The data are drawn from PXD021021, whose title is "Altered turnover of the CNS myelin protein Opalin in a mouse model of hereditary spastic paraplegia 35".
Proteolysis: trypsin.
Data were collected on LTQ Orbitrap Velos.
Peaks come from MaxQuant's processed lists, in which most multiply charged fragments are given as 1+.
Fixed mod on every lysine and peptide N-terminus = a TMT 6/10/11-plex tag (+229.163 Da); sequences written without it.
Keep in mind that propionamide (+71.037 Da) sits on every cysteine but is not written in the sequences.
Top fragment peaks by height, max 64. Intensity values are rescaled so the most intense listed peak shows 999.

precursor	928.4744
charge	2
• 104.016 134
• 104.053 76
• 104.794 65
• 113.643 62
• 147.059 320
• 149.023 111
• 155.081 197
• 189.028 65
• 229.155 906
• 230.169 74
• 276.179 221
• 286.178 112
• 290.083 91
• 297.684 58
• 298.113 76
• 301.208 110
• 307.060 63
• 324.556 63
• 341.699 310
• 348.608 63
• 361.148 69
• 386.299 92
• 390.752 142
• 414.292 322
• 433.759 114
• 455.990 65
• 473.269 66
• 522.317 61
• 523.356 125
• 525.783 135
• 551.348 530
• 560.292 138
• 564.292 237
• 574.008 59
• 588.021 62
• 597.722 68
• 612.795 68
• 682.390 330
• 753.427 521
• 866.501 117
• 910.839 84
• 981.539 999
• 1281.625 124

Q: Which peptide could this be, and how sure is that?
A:
* AIHMALDCCGIAGPL	secure

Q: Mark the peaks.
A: 104.053 -> imm(M), 155.081 -> int(GP), 229.155 -> y(2), 230.169 -> tag ion, 286.178 -> y(3), 290.083 -> int(DC), 301.208 -> b(1), 386.299 -> a(2), 414.292 -> b(2), 523.356 -> a(3), 551.348 -> b(3), 682.390 -> b(4), 753.427 -> b(5), 981.539 -> b(7)

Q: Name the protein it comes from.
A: CD9 antigen (Cd9, P40240), residues 143 to 157.